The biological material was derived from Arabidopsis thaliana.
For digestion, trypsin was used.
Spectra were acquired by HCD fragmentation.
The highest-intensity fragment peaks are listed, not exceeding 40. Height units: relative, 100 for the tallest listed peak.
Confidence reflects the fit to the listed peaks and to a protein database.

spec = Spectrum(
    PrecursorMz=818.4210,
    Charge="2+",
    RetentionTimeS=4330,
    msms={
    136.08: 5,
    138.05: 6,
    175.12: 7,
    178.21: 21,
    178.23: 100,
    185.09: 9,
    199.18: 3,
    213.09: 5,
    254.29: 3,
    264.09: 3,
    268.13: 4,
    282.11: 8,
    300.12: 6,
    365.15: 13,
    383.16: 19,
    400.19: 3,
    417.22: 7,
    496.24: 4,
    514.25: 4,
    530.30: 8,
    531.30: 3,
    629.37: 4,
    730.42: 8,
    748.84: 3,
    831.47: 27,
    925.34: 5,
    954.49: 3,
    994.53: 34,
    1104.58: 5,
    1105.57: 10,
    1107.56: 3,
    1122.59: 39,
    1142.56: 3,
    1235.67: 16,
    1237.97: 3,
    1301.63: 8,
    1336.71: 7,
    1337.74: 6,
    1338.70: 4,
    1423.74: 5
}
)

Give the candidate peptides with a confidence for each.
DPSTLQYTTVINQR, probability 99%

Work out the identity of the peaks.
136.08 = imm(Y), 175.12 = y1, 185.09 = a2, 213.09 = b2, 282.11 = b3-H2O, 300.12 = b3, 383.16 = b4-H2O, 400.19 = y3-NH3, 417.22 = y3, 496.24 = b5-H2O, 514.25 = b5, 530.30 = y4, 629.37 = y5, 730.42 = y6, 831.47 = y7, 994.53 = y8, 1104.58 = y9-H2O, 1105.57 = y9-NH3, 1122.59 = y9, 1235.67 = y10, 1336.71 = y11, 1423.74 = y12

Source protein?
(thale cress) hypothetical protein (AT9943_LOCUS201, A0A7G2DQB0), residues 39 to 52 (other genes whose proteins hold it: 3).

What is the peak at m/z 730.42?
m/z 730.42 is identified as y6, representing the last 6 residues (TVINQR), charge 1+.

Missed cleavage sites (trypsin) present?
The peptide contains none.